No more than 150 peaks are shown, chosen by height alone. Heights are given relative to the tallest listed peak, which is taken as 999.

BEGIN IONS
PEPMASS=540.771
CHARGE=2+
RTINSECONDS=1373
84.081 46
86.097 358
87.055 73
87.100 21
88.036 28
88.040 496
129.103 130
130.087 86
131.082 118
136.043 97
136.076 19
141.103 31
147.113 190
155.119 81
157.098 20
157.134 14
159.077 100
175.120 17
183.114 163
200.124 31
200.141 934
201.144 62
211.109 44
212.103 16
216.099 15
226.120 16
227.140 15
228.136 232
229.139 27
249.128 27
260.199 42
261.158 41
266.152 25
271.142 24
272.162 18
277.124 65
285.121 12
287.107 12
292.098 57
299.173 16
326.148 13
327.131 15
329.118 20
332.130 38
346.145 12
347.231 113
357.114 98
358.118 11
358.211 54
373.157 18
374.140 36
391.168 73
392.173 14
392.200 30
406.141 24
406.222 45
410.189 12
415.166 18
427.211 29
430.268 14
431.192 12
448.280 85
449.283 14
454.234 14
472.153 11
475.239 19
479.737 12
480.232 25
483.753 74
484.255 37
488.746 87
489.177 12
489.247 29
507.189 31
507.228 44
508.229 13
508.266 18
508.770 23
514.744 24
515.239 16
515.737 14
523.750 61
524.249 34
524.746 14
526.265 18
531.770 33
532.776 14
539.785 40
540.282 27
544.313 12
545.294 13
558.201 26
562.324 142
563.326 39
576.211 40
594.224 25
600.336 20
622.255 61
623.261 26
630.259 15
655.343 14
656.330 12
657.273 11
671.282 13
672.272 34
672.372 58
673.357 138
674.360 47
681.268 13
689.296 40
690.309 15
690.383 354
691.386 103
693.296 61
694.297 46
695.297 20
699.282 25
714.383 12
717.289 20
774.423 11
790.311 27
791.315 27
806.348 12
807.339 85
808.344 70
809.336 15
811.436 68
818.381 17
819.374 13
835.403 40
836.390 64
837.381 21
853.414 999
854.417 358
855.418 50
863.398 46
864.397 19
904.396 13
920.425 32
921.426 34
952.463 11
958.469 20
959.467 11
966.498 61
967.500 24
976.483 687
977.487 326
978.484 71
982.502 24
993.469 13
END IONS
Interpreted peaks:
147.113 y1+
260.199 y2+
347.231 y3+
448.280 y4+
562.324 y5+
690.383 y6+
853.414 y7+
427.211 y7++
966.498 y8+
483.753 y8++
228.136 b2+
391.168 b3+
129.103 y1-H2O+
130.087 y1-NH3+
430.268 y4-H2O+
544.313 y5-H2O+
545.294 y5-NH3+
672.372 y6-H2O+
673.357 y6-NH3+
835.403 y7-H2O+
836.390 y7-NH3+
475.239 y8-NH3++
211.109 b2-NH3+
373.157 b3-H2O+
374.140 b3-NH3+
717.289 b6-NH3+
87.055 a1+
200.141 a2+
531.770 parent-H2O++
216.099 int. NT
249.128 int. LM(+31.99)-CO
277.124 int. LM(+31.99)
292.098 int. M(+31.99)Q
406.141 int. M(+31.99)QN
431.192 int. QNTS
507.189 int. M(+31.99)QNT
84.081 imm K-NH3
86.097 imm L/I
87.100 imm L/I 13C
201.144 a2+ 13C
229.139 b2+ 13C
392.173 b3+ 13C
449.283 y4+ 13C
484.255 y8++ 13C
563.326 y5+ 13C
674.360 y6-NH3+ 13C
691.386 y6+ 13C
854.417 y7+ 13C
855.418 y7+ 13C2
967.500 y8+ 13C
Interpretation: NLM(+31.99)QNTSIK
Reliability: 0.90
Mods: dioxidation on M3
Calculated monoisotopic mass: 1079.5281 Da
Share of listed intensity explained: 55%
Cleavages seen: 8 of 8
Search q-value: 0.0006
Protein match: Multifunctional fusion protein (secD, A0AAD1BFM7)
Order not shown by the fragments: none

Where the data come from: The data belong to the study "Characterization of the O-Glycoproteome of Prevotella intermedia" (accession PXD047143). The biological source of the sample is Prevotella intermedia ATCC 25611 = DSM 20706. Conditions of this sample: strain: ATCC 25611. The peptides come from proteins digested with trypsin. The peptides were measured on Orbitrap Fusion Lumos.